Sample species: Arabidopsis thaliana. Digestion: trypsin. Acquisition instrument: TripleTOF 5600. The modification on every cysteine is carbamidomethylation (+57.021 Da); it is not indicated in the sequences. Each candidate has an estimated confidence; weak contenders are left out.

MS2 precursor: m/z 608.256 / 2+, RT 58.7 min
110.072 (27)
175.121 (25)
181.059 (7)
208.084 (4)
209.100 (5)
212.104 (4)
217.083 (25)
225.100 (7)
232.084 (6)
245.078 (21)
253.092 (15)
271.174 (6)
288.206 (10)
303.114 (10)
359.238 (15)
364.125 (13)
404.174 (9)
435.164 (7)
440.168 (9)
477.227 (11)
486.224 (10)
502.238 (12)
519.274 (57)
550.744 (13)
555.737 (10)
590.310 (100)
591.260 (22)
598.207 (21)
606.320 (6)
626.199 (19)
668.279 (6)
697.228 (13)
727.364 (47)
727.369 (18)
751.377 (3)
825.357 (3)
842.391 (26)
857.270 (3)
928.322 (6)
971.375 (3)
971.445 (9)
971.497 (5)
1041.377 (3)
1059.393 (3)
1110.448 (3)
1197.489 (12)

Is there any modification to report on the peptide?
No, none to report.

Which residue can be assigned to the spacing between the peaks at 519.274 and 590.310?
gap=71.036; residue=alanine (A); residue mass=71.037

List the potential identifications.
DEEDHACAIR 99%

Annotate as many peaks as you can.
y1 175.121
y2 288.206
y3 359.238
y4 519.274
y5 590.310
y6 727.369
y7 842.391
y8 971.445
y8²⁺ 486.224
y9²⁺ 550.744
b2 245.078
b5 626.199
b7 857.270
b8 928.322
b9 1041.377
y2-NH3 271.174
y4-NH3 502.238
y7-NH3 825.357
a2 217.083
internal ACA 303.114
immonium H 110.072

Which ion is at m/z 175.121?
m/z 175.121 is labelled y1, which refers to the last residue (R), charge 1+.